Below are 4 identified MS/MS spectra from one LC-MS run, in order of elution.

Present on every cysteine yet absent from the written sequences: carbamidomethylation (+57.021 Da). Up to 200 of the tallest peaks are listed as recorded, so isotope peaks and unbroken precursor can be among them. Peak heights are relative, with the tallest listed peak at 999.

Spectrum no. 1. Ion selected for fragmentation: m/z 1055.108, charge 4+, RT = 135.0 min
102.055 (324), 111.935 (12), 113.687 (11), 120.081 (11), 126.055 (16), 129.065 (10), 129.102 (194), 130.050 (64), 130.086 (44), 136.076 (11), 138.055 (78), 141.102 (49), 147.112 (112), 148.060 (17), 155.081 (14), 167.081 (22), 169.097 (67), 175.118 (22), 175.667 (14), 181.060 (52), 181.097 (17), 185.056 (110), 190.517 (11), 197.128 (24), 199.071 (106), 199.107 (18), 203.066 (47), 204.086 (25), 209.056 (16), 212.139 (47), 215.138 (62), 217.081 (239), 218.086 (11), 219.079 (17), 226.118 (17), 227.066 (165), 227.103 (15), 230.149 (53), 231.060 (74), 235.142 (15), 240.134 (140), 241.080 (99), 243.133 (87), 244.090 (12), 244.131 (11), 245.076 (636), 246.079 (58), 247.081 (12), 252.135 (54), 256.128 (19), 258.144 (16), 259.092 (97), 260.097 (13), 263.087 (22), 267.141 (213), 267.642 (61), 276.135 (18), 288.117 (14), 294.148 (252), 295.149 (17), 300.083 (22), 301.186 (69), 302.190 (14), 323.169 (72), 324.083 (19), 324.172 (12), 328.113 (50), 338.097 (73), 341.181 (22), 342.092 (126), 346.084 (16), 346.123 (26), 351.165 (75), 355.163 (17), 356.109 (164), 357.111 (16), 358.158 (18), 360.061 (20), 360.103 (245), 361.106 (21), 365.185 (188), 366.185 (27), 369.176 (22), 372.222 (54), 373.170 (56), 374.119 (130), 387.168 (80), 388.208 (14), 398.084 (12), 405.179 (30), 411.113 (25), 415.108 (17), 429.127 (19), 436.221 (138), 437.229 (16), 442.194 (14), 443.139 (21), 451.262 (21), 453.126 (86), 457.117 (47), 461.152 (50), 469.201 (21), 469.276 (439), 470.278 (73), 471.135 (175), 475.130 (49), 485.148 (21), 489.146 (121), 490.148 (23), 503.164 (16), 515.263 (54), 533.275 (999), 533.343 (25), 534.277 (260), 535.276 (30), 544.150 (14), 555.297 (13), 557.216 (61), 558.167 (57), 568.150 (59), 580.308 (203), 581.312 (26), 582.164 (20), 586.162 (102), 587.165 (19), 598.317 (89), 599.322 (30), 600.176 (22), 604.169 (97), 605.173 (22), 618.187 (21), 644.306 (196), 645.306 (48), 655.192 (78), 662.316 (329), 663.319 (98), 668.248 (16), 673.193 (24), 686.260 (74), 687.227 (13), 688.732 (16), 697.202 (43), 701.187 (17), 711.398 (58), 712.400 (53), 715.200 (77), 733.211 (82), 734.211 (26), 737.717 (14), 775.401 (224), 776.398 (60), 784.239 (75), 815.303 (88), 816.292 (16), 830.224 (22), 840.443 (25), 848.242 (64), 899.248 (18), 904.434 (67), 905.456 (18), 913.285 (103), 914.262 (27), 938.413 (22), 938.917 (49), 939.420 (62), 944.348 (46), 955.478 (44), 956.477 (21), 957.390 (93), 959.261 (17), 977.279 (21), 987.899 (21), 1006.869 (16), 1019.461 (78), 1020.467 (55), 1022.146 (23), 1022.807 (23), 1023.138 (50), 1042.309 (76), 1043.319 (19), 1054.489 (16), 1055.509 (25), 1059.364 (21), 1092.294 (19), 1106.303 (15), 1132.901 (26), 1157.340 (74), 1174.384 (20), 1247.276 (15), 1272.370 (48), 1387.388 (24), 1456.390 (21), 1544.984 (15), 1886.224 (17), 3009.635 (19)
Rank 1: KEDS[Phospho]DEEEDDDSEEDEEDDEDEDEDEDEIEPAAM[Oxidation]K picked at isotope +2, confident
Intensity explained: 58%; From protein: Nucleolin (NCL, P19338); Residues: 142-176; Species: Homo sapiens
Fragment matches:
y(1)+: 147.11
y(2)+: 294.15
y(3)+: 365.19
y(4)+: 436.22
y(5)+: 533.28
y(5)++: 267.14
y(6)+: 662.32
y(7)+: 775.40
y(7)++: 388.21
y(8)+: 904.43
y(9)+: 1019.46
b(2)+: 258.14
b(3)+: 373.17
b(5)+: 655.19
b(6)+: 784.24
b(7)+: 913.29
b(8)+: 1042.31
b(9)+: 1157.34
b(10)+: 1272.37
b(11)+: 1387.39
b(12)++: 737.72
y(1)-H2O+: 129.10
y(1)-NH3+: 130.09
y(2)-H2O+: 276.14
y(3)-CH4SO+: 301.19
y(4)-CH4SO+: 372.22
y(5)-CH4SO+: 469.28
y(5)-CH4SO++: 235.14
y(6)-CH4SO+: 598.32
y(6)-H2O+: 644.31
y(7)-CH4SO+: 711.40
y(8)-CH4SO+: 840.44
b(2)-H2O+: 240.13
b(3)-H2O+: 355.16
b(4)-H3PO4+: 442.19
b(5)-H3PO4+: 557.22
b(6)-H3PO4+: 686.26
b(7)-H3PO4+: 815.30
b(8)-H3PO4+: 944.35
b(9)-H3PO4+: 1059.36
b(10)-H3PO4+: 1174.38
b(12)-H3PO4++: 688.73
a(2)+: 230.15
int. SEE-H2O: 328.11
int. EDD-H2O: 342.09
int. DDD: 346.08
int. SEE: 346.12
int. DEE-H2O: 356.11
int. DEI: 358.16
int. EDD: 360.10
int. EPAA: 369.18
int. DEE: 374.12
int. PAAM[Oxidation]: 387.17
int. DSEE: 461.15
int. EDDD: 475.13
int. EEDD: 489.15
imm(E): 102.06
y(5)++ iso1: 267.64
y(2)+ iso1: 295.15
y(3)-CH4SO+ iso1: 302.19
int. DEE-H2O iso1: 357.11
int. EDD iso1: 361.11
y(3)+ iso1: 366.19
y(4)+ iso1: 437.23
y(5)-CH4SO+ iso1: 470.28
int. EEDD iso1: 490.15
y(5)+ iso1: 534.28
y(5)+ iso2: 535.28
y(6)-CH4SO+ iso1: 599.32
y(6)-H2O+ iso1: 645.31
y(6)+ iso1: 663.32
y(7)-CH4SO+ iso1: 712.40
y(7)+ iso1: 776.40
y(9)+ iso1: 1020.47
b(8)+ iso1: 1043.32

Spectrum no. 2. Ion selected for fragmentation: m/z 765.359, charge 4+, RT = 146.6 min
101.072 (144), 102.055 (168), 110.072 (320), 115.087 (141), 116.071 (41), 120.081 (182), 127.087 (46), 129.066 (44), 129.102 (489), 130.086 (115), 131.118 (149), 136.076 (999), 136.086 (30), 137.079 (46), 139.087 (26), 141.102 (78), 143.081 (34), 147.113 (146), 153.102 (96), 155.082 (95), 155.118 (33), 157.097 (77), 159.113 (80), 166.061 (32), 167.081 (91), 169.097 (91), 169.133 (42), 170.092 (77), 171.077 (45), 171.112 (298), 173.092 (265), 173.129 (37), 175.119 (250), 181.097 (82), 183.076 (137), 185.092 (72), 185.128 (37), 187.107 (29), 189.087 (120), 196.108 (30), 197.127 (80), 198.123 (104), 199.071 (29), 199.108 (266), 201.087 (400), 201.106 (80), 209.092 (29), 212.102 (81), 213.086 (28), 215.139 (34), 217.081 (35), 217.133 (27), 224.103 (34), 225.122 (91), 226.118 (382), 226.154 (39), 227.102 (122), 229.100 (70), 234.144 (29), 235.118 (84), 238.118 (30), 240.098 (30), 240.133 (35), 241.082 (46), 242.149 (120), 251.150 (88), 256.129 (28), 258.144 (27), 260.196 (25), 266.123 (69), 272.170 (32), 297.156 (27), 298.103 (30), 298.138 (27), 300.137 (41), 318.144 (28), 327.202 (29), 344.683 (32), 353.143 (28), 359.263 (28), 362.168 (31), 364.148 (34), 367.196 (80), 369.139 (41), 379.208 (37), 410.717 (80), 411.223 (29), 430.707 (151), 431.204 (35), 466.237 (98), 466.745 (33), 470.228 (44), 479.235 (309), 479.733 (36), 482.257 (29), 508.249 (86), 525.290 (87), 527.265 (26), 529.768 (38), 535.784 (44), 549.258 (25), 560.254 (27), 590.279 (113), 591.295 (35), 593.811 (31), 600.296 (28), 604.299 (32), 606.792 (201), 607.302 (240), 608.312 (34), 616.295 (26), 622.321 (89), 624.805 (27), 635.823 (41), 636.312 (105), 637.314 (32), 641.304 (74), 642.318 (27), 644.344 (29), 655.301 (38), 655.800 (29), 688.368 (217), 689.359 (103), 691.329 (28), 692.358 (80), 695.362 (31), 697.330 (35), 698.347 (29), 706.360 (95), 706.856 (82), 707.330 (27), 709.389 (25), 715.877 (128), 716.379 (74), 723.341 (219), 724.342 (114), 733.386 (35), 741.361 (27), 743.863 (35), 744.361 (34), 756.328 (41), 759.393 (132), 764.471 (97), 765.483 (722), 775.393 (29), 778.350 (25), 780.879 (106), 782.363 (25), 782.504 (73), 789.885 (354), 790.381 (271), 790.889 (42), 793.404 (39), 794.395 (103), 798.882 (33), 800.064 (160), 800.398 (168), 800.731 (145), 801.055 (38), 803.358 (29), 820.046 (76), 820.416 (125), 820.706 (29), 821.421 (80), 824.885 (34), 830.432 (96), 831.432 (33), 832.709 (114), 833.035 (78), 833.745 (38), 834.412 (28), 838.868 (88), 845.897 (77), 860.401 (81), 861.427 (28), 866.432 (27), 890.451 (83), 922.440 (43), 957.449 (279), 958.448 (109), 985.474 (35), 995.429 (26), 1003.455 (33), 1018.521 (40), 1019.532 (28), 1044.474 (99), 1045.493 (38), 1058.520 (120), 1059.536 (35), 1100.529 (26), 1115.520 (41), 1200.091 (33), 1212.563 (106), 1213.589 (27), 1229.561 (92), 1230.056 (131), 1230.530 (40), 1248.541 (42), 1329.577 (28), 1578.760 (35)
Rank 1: EAYPTPTKDLHQPSLS[Phospho]PASPHSQGFER picked at isotope +1, probable
Intensity explained: 45%; From protein: Oxysterol-binding protein-related protein 8 (OSBPL8, Q9BZF1); Residues: 50-76; Species: Homo sapiens
Fragment matches:
y(1)+: 175.12
y(3)++: 226.12
y(4)+: 508.25
y(5)+: 636.31
y(6)+: 723.34
y(6)++: 362.17
y(7)+: 860.40
y(7)++: 430.71
y(8)+: 957.45
y(8)++: 479.24
y(9)+: 1044.47
y(10)+: 1115.52
y(11)+: 1212.56
y(11)++: 606.79
y(15)++: 838.87
b(2)+: 201.09
b(3)+: 364.15
b(9)+: 1003.46
b(12)++: 691.33
y(8)-H2O++: 470.23
y(10)-H2O++: 549.26
y(14)-H3PO4++: 741.36
y(15)-H3PO4+: 1578.76
y(15)-H3PO4++: 789.89
y(17)-H3PO4++: 922.44
y(20)-H3PO4++: 1100.53
b(2)-H2O+: 183.08
b(6)-H2O+: 641.30
b(9)-H2O+: 985.47
a(1)+: 102.06
a(2)+: 173.09
int. PA-CO: 141.10
int. PS-CO: 157.10
int. PS-H2O: 167.08
int. PA: 169.10
int. PT-CO: 171.11
int. PT-H2O: 181.10
int. PS: 185.09
int. PT: 199.11
int. PH: 235.12
int. PAS-H2O: 238.12
int. LH: 251.15
int. PAS: 256.13
int. HQ: 266.12
int. PTK: 327.20
int. LHQ: 379.21
imm(Q): 101.07
imm(H): 110.07
imm(F): 120.08
imm(Y): 136.08
imm(Y) iso1: 137.08
y(8)++ iso1: 479.73
y(5)+ iso1: 637.31
y(6)+ iso1: 724.34
y(15)-H3PO4++ iso1: 790.38
y(15)-H3PO4++ iso2: 790.89
y(8)+ iso1: 958.45

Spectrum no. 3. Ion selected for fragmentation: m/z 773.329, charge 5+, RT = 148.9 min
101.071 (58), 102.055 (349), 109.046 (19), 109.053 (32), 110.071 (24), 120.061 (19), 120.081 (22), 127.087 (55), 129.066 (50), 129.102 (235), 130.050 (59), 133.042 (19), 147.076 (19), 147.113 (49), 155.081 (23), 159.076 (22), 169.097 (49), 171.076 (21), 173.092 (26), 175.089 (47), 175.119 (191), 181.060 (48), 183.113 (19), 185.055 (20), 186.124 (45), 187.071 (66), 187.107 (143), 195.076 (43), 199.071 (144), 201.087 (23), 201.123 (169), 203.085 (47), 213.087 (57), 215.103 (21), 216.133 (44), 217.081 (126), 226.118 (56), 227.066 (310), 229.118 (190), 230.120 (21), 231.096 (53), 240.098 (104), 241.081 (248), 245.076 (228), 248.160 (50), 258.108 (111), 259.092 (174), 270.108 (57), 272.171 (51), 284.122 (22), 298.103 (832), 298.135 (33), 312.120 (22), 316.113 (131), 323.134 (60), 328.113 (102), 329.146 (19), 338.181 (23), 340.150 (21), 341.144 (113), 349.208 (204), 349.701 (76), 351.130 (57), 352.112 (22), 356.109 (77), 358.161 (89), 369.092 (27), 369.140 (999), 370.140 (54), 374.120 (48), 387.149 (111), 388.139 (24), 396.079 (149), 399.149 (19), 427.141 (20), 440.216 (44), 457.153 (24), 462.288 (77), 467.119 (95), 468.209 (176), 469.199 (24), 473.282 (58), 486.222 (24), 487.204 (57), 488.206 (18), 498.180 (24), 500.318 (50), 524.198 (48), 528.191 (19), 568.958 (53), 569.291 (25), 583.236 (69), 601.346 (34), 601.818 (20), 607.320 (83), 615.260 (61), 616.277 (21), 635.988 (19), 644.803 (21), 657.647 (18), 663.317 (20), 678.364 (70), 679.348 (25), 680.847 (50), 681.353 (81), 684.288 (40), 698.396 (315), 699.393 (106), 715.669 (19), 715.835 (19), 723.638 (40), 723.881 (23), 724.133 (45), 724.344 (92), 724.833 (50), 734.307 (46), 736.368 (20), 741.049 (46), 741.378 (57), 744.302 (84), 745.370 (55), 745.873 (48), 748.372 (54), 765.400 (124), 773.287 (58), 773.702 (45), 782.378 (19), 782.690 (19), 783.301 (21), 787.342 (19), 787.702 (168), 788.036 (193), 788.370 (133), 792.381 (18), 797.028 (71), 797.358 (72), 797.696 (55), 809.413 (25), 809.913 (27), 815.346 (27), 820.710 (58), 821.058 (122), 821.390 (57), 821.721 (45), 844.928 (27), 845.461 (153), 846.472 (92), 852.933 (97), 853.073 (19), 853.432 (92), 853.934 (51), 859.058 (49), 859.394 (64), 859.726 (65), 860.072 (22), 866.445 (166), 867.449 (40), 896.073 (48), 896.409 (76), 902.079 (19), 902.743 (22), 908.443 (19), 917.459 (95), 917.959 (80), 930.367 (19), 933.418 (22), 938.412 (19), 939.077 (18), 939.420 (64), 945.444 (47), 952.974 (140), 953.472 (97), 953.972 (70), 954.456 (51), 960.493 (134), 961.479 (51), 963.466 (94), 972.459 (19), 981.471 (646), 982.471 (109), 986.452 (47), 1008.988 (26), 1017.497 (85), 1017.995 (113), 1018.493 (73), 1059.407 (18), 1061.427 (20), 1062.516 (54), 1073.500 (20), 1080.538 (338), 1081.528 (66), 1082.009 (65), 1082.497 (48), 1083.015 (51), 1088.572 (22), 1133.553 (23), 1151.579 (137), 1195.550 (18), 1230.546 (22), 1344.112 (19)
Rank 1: VEEEQEADEEDVS[Phospho]EEEAESKEGTNKDFPQNAIR picked at isotope +2, confident
Intensity explained: 25%; From protein: Thioredoxin-related transmembrane protein 1 (TMX1, Q9H3N1); Residues: 235-267; Species: Homo sapiens
Fragment matches:
y(1)+: 175.12
y(4)+: 473.28
y(5)+: 601.35
y(6)+: 698.40
y(6)++: 349.70
y(7)+: 845.46
y(8)+: 960.49
y(9)+: 1088.57
y(10)++: 601.82
y(12)++: 680.85
y(13)++: 745.37
y(14)++: 809.41
y(15)++: 852.93
y(15)+++: 568.96
y(16)++: 917.46
y(17)++: 952.97
y(18)++: 1017.50
y(19)++: 1082.01
b(2)+: 229.12
b(3)+: 358.16
b(4)+: 487.20
b(5)+: 615.26
b(6)+: 744.30
b(7)+: 815.35
b(8)+: 930.37
b(9)+: 1059.41
y(13)-H2O++: 736.37
y(16)-H2O++: 908.44
y(18)-NH3++: 1008.99
y(19)-NH3++: 1073.50
b(3)-H2O+: 340.15
a(2)+: 201.12
a(7)+: 787.34
imm(Q): 101.07
imm(E): 102.06
imm(F): 120.08
b(2)+ iso1: 230.12
b(4)+ iso1: 488.21
y(15)+++ iso1: 569.29
y(12)++ iso1: 681.35
y(6)+ iso1: 699.39
y(13)++ iso1: 745.87
y(14)++ iso1: 809.91
y(7)+ iso1: 846.47
y(15)++ iso1: 853.43
y(15)++ iso2: 853.93
y(16)++ iso1: 917.96
y(17)++ iso1: 953.47
y(17)++ iso2: 953.97
y(18)++ iso1: 1018.00
y(18)++ iso2: 1018.49

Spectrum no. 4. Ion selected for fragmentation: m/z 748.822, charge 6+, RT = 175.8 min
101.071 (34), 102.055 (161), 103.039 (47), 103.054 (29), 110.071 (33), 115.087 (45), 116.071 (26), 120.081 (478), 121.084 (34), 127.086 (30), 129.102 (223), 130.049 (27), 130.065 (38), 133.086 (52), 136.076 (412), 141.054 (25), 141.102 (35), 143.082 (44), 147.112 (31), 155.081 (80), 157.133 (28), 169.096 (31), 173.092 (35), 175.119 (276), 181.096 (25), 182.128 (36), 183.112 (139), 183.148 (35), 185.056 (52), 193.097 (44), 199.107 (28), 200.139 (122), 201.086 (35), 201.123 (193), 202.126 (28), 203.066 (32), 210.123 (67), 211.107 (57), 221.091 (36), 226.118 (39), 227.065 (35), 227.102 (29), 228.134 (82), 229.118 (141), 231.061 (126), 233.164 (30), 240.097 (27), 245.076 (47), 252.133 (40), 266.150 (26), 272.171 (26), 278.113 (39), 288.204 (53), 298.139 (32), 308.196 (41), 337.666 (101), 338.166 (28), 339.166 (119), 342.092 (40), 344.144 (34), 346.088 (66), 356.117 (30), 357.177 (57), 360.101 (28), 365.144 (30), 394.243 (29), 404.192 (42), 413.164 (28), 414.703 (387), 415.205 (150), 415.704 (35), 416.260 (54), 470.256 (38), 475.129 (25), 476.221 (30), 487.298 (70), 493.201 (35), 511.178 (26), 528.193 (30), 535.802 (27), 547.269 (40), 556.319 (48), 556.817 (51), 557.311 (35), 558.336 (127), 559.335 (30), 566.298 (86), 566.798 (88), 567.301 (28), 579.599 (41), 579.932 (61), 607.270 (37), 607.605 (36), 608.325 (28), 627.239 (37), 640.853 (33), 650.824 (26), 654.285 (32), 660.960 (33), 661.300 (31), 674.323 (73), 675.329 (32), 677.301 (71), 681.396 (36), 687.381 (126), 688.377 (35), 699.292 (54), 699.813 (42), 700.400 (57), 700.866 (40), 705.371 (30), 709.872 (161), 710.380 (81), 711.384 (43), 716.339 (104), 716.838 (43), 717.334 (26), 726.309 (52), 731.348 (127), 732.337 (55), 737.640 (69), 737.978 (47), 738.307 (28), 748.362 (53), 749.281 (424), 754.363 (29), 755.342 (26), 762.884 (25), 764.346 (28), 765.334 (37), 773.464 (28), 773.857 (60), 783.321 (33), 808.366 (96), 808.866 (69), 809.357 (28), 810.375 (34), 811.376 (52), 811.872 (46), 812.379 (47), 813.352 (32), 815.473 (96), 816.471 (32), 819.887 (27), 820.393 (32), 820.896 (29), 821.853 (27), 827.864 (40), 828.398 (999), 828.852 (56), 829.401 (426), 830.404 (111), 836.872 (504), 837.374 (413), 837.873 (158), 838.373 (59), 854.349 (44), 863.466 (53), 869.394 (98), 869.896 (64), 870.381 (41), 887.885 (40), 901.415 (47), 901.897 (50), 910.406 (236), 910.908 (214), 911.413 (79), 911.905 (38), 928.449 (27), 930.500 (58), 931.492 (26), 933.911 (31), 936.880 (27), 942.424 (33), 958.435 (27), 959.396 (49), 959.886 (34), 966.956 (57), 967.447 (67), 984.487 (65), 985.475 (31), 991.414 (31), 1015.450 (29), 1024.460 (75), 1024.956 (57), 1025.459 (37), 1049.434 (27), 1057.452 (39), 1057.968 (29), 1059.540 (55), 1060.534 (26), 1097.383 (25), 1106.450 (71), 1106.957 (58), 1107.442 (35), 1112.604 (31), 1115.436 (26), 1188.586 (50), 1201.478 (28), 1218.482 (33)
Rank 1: QVEPPAKKPAT[Phospho]PAEDDEDDDIDLFGS[Phospho]DNEEEDKEAAQLR picked at isotope +1, confident
Intensity explained: 39%; From protein: Elongation factor 1-delta (EEF1D, P29692); Residues: 137-175; Species: Homo sapiens
Fragment matches:
y(1)+: 175.12
y(2)+: 288.20
y(3)+: 416.26
y(4)+: 487.30
y(5)+: 558.34
y(6)+: 687.38
y(7)+: 815.47
y(8)+: 930.50
y(9)+: 1059.54
y(10)+: 1188.59
y(12)++: 716.34
y(13)++: 773.86
y(16)++: 959.40
b(2)+: 228.13
b(3)+: 357.18
b(14)++: 762.88
b(15)++: 820.39
b(17)++: 942.42
b(19)++: 1057.45
y(13)-NH3++: 765.33
y(14)-H3PO4++: 808.37
y(15)-H3PO4++: 836.87
y(16)-H3PO4++: 910.41
y(17)-H3PO4++: 966.96
y(18)-H3PO4++: 1024.46
b(2)-H2O+: 210.12
b(2)-NH3+: 211.11
b(3)-H2O+: 339.17
b(14)-NH3++: 754.36
b(15)-H2O++: 811.38
b(16)-NH3++: 869.39
b(17)-NH3++: 933.91
b(20)-NH3++: 1106.45
a(1)+: 101.07
a(2)+: 200.14
int. PPA: 266.15
int. PAE: 298.14
int. EDD-H2O: 342.09
int. DDI: 344.14
int. DDD: 346.09
int. EDD: 360.10
int. PPAK: 394.24
int. PAED: 413.16
int. DDED: 475.13
int. PAEDD: 528.19
imm(E): 102.06
imm(F): 120.08
imm(F) iso1: 121.08
y(5)+ iso1: 559.34
y(12)++ iso1: 716.84
y(12)++ iso2: 717.33
y(14)-H3PO4++ iso1: 808.87
b(15)-H2O++ iso1: 811.87
b(15)-H2O++ iso2: 812.38
y(7)+ iso1: 816.47
b(15)++ iso1: 820.90
y(15)-H3PO4++ iso1: 837.37
y(15)-H3PO4++ iso2: 837.87
y(15)-H3PO4++ iso3: 838.37
b(16)-NH3++ iso1: 869.90
y(16)-H3PO4++ iso1: 910.91
y(16)-H3PO4++ iso2: 911.41
y(18)-H3PO4++ iso1: 1024.96
y(18)-H3PO4++ iso2: 1025.46
y(9)+ iso1: 1060.53
b(20)-NH3++ iso1: 1106.96

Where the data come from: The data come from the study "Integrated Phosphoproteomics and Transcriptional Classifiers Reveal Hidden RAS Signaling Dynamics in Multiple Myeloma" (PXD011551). Taxon: Homo sapiens. Sample conditions: health: multiple myeloma; strain: AMO-1; extract: phosphopeptide enrichment (Fe3+-IMAC). Protein digestion was performed with trypsin. Acquired on Q Exactive Plus with HCD.